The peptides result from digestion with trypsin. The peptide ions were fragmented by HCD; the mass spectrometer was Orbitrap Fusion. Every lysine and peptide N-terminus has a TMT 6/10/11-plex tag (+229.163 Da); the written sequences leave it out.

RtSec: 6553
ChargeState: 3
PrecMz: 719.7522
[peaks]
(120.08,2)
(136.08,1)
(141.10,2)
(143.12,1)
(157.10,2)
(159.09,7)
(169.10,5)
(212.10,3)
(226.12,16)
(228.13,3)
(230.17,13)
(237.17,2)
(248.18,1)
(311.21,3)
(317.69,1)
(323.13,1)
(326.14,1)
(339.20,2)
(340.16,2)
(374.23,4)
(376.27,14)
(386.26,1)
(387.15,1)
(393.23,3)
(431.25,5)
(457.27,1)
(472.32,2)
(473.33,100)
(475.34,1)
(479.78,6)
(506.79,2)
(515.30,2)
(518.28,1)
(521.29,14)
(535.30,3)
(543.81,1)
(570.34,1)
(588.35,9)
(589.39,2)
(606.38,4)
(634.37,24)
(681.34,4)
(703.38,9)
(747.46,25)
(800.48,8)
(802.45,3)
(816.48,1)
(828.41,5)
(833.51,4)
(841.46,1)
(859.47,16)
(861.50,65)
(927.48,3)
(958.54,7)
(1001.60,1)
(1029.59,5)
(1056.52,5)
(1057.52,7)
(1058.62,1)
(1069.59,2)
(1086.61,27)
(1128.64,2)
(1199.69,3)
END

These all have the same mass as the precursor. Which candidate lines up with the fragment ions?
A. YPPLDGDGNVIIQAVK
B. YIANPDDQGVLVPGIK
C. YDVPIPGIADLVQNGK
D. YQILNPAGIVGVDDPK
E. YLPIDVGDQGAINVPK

D, which is YQILNPAGIVGVDDPK. Matched ions (b and y): 3 for A, 2 for B, 2 for C, 16 for D and 4 for E.

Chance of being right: 90%
Matched peaks: 376.27 = y1, 473.33 = y2, 237.17 = y2++, 588.35 = y3, 703.38 = y4, 802.45 = y5, 859.47 = y6, 1128.64 = y9, 393.23 = b1, 521.29 = b2, 634.37 = b3, 747.46 = b4, 861.50 = b5, 1029.59 = b7, 1086.61 = b8, 1199.69 = b9, 570.34 = y3-H2O, 841.46 = y6-H2O, 1069.59 = b8-NH3, 606.38 = a3, 833.51 = a5, 1001.60 = a7, 1058.62 = a8, 141.10 = int PA-CO, 157.10 = int VG, 169.10 = int PA, 212.10 = int NP, 226.12 = int PAG, 228.13 = int LN, 339.20 = int PAGI, 340.16 = int NPAG, 387.15 = int GVDD, 136.08 = Imm-Y, 230.17 = tag ion